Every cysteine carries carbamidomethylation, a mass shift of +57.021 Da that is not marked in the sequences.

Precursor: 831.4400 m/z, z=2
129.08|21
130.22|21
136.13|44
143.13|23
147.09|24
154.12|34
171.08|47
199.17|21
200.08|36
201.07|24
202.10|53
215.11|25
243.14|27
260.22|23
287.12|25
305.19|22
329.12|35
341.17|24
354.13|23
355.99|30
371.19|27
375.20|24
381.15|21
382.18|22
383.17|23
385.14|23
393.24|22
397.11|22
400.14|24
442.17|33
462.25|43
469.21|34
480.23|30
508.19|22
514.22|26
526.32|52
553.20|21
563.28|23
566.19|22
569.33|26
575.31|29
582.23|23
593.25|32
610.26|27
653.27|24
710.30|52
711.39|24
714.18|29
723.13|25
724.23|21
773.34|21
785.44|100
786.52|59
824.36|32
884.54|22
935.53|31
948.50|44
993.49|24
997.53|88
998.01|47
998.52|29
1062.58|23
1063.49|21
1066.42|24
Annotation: 147.09 y1 +K | 260.22 y2 +I | 375.20 y3 +D | 462.25 y4 +S | 575.31 y5 +L | 785.44 y7 +PL | 948.50 y8 +Y | 1062.58 y9 +N | 202.10 b3 +SGG | 714.18 b8 | 129.08 y1-H2O | 243.14 y2-NH3 | 354.13 b5-H2O | 469.21 b6-H2O | 582.23 b7-H2O | 287.12 a4 | 136.13 imm(Y) | 786.52 y7 isotope
Candidate peptides:
- SGGIGDLNYPLLSDIK | 99%
Formula: C74H120N18O25
Calculated mass: 1660.8672 Da
Precursor mass error: -1.1 ppm
Bond coverage: 9 of 15

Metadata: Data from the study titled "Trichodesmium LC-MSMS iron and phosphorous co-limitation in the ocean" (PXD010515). Taxonomy: Trichodesmium erythraeum IMS101. Recorded for this sample: strain: IMS101. Protein cleavage by trypsin. Data were collected on Orbitrap Fusion. Expect fragment mass errors of up to 0.5 m/z.